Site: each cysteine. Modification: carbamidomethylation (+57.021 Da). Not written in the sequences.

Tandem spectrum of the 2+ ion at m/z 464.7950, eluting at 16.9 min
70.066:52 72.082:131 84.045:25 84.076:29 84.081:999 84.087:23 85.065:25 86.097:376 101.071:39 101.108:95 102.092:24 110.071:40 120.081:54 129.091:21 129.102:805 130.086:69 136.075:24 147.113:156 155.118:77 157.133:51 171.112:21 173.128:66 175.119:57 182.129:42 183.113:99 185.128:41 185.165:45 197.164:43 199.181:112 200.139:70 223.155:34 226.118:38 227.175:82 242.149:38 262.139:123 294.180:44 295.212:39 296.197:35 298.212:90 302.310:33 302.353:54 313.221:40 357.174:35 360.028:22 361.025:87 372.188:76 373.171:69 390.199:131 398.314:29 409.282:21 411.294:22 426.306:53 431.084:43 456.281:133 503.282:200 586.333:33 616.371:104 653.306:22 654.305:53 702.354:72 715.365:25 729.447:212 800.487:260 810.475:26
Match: KALIIQDK
How sure: 0.99
Next best: none in contention
Modified residues: none
Chemical formula: C42H77N11O12
Error: +0.1 ppm
Backbone bonds with an ion: 7 of 7
Protein's organism: Giardia duodenalis
Observed mass: 927.575 Da
Labelled peaks: {"84.08": "K-NH3 immonium", "129.10": "y(1)-H2O", "86.10": "L/I immonium", "800.49": "y(7)", "729.45": "y(6)", "503.28": "y(4)", "147.11": "y(1)", "456.28": "prec-NH3^2", "390.20": "y(3)", "262.14": "y(2)", "616.37": "y(5)", "183.11": "b(2)-NH3", "101.11": "a(1)", "298.21": "ALI internal", "372.19": "y(3)-H2O", "200.14": "b(2)", "373.17": "y(3)-NH3", "130.09": "y(1)-NH3", "426.31": "b(4)", "182.13": "b(2)-H2O", "313.22": "b(3)", "101.07": "Q immonium", "295.21": "b(3)-H2O", "357.17": "IQD internal", "296.20": "b(3)-NH3", "398.31": "a(4)", "84.05": "Q-NH3 immonium", "411.29": "ALII internal", "409.28": "b(4)-NH3"}

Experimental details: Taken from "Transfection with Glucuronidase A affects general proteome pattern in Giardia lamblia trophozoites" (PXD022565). Sample source (organism): Giardia duodenalis assemblage B. Recorded for this sample: strain: WBC6; material: trophozoites; genotype: wild type (untransfected); medium: modified TYI-S-33. The digesting enzyme was trypsin. Fragmentation by HCD; spectra measured on Q Exactive HF.